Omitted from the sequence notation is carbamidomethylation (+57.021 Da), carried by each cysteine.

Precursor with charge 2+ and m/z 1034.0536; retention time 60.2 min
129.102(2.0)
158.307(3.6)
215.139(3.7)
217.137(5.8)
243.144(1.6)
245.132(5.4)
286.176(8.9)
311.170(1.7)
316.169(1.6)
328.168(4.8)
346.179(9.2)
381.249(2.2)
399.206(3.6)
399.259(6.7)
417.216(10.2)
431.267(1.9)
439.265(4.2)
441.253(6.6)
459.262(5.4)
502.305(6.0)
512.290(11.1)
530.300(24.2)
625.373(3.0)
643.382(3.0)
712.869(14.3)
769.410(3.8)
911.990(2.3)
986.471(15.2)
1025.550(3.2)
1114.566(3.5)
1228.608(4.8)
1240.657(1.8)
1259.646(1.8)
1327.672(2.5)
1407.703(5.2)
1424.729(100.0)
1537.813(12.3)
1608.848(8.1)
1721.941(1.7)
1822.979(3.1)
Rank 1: MITLAIPVNKPGRFESFF
Probability: 0.99
Close rivals: none
Error: -4.7 ppm
Cleavages seen: 9 of 17
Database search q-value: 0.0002
Order taken from the database: M1-I2, P11-F18
Explained peaks: 986.471: y(8) | 1114.566: y(9) | 1228.608: y(10) | 1327.672: y(11) | 1424.729: y(12) | 712.869: y(12)(2+) | 1537.813: y(13) | 769.410: y(13)(2+) | 1608.848: y(14) | 1721.941: y(15) | 1822.979: y(16) | 911.990: y(16)(2+) | 245.132: b(2) | 346.179: b(3) | 459.262: b(4) | 530.300: b(5) | 643.382: b(6) | 1407.703: y(12)-NH3 | 328.168: b(3)-H2O | 441.253: b(4)-H2O | 512.290: b(5)-H2O | 625.373: b(6)-H2O | 217.137: a(2) | 431.267: a(4) | 502.305: a(5) | 1025.550: precursor-NH3(2+) | 215.139: IT internal | 243.144: NK internal | 286.176: TLA internal | 311.170: PVN internal | 381.249: AIPV internal | 399.259: ITLA internal | 439.265: PVNK internal

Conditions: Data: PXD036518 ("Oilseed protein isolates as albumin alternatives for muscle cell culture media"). Experimental condition: organism: Glycine max; material: soybean protein isolate; extract: alkaline extraction, acid precipitation, soluble at pH 7.2, ultrafiltration 3 kDa. For digestion, trypsin was used. Instrument used: Orbitrap Exploris 480. Fragmentation used: HCD.